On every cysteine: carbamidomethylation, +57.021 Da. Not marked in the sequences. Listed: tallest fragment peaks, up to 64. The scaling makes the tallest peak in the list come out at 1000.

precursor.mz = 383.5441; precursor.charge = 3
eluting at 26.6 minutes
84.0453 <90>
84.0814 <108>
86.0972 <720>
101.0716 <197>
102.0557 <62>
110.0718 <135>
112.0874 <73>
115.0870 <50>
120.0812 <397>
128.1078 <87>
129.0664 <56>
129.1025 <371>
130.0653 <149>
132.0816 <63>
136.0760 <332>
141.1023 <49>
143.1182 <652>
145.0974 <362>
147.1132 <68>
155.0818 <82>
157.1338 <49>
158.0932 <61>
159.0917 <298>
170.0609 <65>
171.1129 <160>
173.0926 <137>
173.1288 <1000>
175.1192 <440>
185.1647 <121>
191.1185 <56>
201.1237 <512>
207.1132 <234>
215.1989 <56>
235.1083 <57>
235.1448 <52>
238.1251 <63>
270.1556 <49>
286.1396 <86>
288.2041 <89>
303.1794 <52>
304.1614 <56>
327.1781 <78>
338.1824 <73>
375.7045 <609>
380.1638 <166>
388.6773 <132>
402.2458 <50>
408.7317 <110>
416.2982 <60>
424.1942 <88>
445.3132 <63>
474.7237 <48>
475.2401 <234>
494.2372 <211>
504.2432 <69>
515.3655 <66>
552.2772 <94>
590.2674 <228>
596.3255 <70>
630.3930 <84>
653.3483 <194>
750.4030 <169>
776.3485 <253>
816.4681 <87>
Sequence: GLDIPGGHVQR
Certainty: 99%
Molecular formula: C49H81N17O15
Calculated mass: 1147.6098 Da
Precursor mass error: +0.6 ppm
Share of listed intensity explained: 35%
Bond coverage: 9 of 10
Protein match: Nudix hydrolase (FRAAL1512, Q0RQK6)
Location: 18-28
Protein's organism: Frankia alni
Observed mass: 1147.610 Da
Explained peaks:
84.0453 <90> "immonium Q-NH3"
84.0814 <108> "n/a"
86.0972 <720> "immonium L/I"
101.0716 <197> "immonium Q"
102.0557 <62> "n/a"
110.0718 <135> "immonium H"
112.0874 <73> "immonium R-NH3"
115.0870 <50> "n/a"
120.0812 <397> "n/a"
128.1078 <87> "n/a"
129.0664 <56> "n/a"
129.1025 <371> "n/a"
130.0653 <149> "n/a"
132.0816 <63> "n/a"
136.0760 <332> "n/a"
141.1023 <49> "n/a"
143.1182 <652> "a2"
145.0974 <362> "n/a"
147.1132 <68> "n/a"
155.0818 <82> "n/a"
157.1338 <49> "n/a"
158.0932 <61> "y1-NH3"
159.0917 <298> "n/a"
170.0609 <65> "n/a"
171.1129 <160> "b2"
173.0926 <137> "n/a"
173.1288 <1000> "n/a"
175.1192 <440> "y1"
185.1647 <121> "n/a"
191.1185 <56> "n/a"
201.1237 <512> "n/a"
207.1132 <234> "n/a"
215.1989 <56> "n/a"
235.1083 <57> "n/a"
235.1448 <52> "n/a"
238.1251 <63> "n/a"
270.1556 <49> "y4²⁺"
286.1396 <86> "b3"
288.2041 <89> "n/a"
303.1794 <52> "y2"
304.1614 <56> "n/a"
327.1781 <78> "y6²⁺"
338.1824 <73> "n/a"
375.7045 <609> "y7²⁺"
380.1638 <166> "n/a"
388.6773 <132> "n/a"
402.2458 <50> "y3"
408.7317 <110> "n/a"
416.2982 <60> "n/a"
424.1942 <88> "n/a"
445.3132 <63> "n/a"
474.7237 <48> "n/a"
475.2401 <234> "n/a"
494.2372 <211> "n/a"
504.2432 <69> "n/a"
515.3655 <66> "n/a"
552.2772 <94> "n/a"
590.2674 <228> "n/a"
596.3255 <70> "y5"
630.3930 <84> "n/a"
653.3483 <194> "y6"
750.4030 <169> "y7"
776.3485 <253> "n/a"
816.4681 <87> "n/a"

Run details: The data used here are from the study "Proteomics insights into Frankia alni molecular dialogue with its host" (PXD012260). The sample analysed here came from Frankia alni ACN14a. The sample: strain: ACN14a. The protease used was trypsin. The measurements were made on Q Exactive.